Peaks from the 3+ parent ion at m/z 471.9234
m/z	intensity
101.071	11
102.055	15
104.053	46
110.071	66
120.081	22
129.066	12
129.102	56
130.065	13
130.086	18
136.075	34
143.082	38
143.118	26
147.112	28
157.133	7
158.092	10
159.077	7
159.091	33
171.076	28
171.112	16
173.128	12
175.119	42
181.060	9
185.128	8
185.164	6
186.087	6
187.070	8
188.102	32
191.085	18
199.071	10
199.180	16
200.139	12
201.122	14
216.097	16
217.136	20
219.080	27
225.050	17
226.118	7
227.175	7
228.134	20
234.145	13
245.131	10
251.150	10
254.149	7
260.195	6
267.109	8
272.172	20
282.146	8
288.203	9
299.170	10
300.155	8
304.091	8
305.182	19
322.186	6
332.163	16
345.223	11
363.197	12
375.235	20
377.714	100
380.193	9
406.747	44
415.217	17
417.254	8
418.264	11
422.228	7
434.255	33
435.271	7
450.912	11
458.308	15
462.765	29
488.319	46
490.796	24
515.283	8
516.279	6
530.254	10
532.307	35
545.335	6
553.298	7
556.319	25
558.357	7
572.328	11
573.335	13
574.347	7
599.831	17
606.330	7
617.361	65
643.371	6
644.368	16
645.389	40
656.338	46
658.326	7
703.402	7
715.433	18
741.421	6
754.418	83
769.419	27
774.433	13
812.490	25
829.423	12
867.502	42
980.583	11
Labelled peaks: 102.055 (E immonium), 104.053 (M immonium), 110.071 (H immonium), 158.092 (y1-NH3), 175.119 (y1), 188.102 (a2), 199.071 (b2-NH3), 216.097 (b2), 332.163 (int SMI), 375.235 (y3), 377.714 (y6++), 380.193 (int IHE), 434.255 (y7++), 488.319 (y4), 490.796 (y8++), 556.319 (y9++), 599.831 (y10++), 617.361 (y5), 754.418 (y6), 867.502 (y7), 980.583 (y8)
Proposed peptide: NTSMIIHEITVR
P(correct): 99%
PTMs: none | Bonds covered: 9 of 11

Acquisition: Sample source (organism): Maribacter sp. MAR_2009_72. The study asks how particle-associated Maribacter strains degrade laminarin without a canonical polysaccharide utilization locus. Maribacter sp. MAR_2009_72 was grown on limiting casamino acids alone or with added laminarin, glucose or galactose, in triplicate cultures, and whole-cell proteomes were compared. Conditions of this sample: strain: MAR_2009_72 (DSM 29384); material: cells; medium: HaHa_100V with 0.3 g/L casamino acids; treatment: galactose; dose: 2 g/L; time: harvest at OD600 0.25. Protease used: trypsin. Acquisition: HCD on Q Exactive HF.